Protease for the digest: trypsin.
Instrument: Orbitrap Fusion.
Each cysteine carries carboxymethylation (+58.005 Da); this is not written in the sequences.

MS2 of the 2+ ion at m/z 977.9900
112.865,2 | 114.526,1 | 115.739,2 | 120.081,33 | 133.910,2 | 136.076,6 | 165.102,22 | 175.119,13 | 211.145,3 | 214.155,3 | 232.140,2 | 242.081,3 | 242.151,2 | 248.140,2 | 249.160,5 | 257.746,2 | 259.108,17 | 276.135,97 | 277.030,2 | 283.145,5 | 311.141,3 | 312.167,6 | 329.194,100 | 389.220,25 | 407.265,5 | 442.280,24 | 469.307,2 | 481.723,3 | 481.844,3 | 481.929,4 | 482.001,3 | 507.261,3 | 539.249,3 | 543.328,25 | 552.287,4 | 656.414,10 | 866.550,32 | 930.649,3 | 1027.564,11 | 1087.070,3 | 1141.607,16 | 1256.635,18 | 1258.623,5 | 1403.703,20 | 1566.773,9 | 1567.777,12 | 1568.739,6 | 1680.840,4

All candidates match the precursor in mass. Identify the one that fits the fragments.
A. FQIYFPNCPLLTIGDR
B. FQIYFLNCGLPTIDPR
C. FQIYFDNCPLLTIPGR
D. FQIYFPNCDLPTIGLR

The answer is C, FQIYFDNCPLLTIPGR.

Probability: 0.99
Assigned peaks:
y1+ 175.12
y2+ 232.14
y3+ 329.19
y4+ 442.28
y5+ 543.33
y6+ 656.41
y8+ 866.55
y9+ 1027.56
y10+ 1141.61
y11+ 1256.64
y12+ 1403.70
y13+ 1566.77
b2+ 276.14
b3+ 389.22
b4+ 552.29
y3-NH3+ 312.17
b2-NH3+ 259.11
a2+ 248.14
internal PL 211.15
internal QI-CO 214.16
internal QI 242.15
internal YF-CO 283.15
internal YF 311.14
internal IYFD 539.25
immonium F 120.08
immonium Y 136.08
y13+ isotope 1567.78